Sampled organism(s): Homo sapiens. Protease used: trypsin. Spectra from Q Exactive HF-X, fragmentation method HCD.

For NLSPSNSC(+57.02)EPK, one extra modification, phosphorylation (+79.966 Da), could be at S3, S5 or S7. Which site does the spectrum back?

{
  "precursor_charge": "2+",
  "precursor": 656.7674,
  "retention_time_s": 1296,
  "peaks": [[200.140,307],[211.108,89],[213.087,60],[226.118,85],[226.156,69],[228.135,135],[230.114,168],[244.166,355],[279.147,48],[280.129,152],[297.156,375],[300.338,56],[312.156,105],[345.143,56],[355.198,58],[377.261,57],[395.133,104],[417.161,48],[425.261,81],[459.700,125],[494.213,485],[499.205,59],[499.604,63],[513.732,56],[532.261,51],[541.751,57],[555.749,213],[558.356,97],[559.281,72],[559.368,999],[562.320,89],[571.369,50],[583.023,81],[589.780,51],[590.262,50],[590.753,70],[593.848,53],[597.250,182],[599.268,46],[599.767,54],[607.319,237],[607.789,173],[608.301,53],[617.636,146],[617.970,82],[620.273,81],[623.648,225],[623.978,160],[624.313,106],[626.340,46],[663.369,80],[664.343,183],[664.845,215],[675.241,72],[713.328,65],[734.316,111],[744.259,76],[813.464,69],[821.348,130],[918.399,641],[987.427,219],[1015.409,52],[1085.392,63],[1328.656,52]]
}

Putting the modification on S3 matches y_8(2+) at 459.700, y_7 at 821.348 and y_8 at 918.399; putting it on S5 does not. For y_8(2+) at 459.700, y_7 at 821.348 and y_8 at 918.399, S3 gives a match and placement on S7 gives none. Result: site S3, NLS(+79.97)PSNSC(+57.02)EPK.

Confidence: 0.99
Fragment ions: {"a_2": 200.140, "b_2-NH3": 211.108, "y_2-H2O": 226.156, "b_2": 228.135, "y_2": 244.166, "b_3-H3PO4": 297.156, "y_3-H2O": 355.198, "b_3": 395.133, "y_8(2+)": 459.700, "y_9-H3PO4(2+)": 494.213, "y_5": 620.273, "int. PSNSC(+57.02)E": 675.241, "y_6": 734.316, "y_7": 821.348, "y_8": 918.399, "y_9-H3PO4": 987.427, "y_9": 1085.392}